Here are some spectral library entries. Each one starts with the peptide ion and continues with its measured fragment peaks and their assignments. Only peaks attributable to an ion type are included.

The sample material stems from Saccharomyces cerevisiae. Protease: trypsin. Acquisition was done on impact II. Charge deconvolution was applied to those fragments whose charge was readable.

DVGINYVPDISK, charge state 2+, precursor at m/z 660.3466
x:215.105; relInt:11; ann:b2
x:234.149; relInt:7; ann:y2
x:250.119; relInt:8; ann:int(NY-CO)
x:272.125; relInt:57; ann:b3
x:278.116; relInt:5; ann:int(NY)
x:312.154; relInt:4; ann:int(VPD)
x:347.228; relInt:12; ann:y3
x:377.182; relInt:5; ann:int(NYV)
x:385.206; relInt:6; ann:b4
x:413.201; relInt:6; ann:int(PDIS)
x:448.219; relInt:7; ann:int(GINY)
x:462.255; relInt:6; ann:y4
x:482.225; relInt:5; ann:b5-NH3
x:559.309; relInt:100; ann:y5
x:658.375; relInt:15; ann:y6
x:821.448; relInt:9; ann:y7
x:935.485; relInt:32; ann:y8
x:1105.585; relInt:8; ann:y10
Posterior probability: 0.99

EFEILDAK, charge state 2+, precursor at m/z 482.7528
x:218.150; relInt:46; ann:y2
x:249.123; relInt:90; ann:a2
x:259.109; relInt:35; ann:b2-H2O
x:277.113; relInt:23; ann:b2
x:333.178; relInt:95; ann:y3
x:446.261; relInt:78; ann:y4
x:471.246; relInt:17; ann:int(EILD)
x:559.343; relInt:86; ann:y5
x:670.377; relInt:44; ann:y6-H2O
x:688.388; relInt:100; ann:y6
Posterior probability: 0.99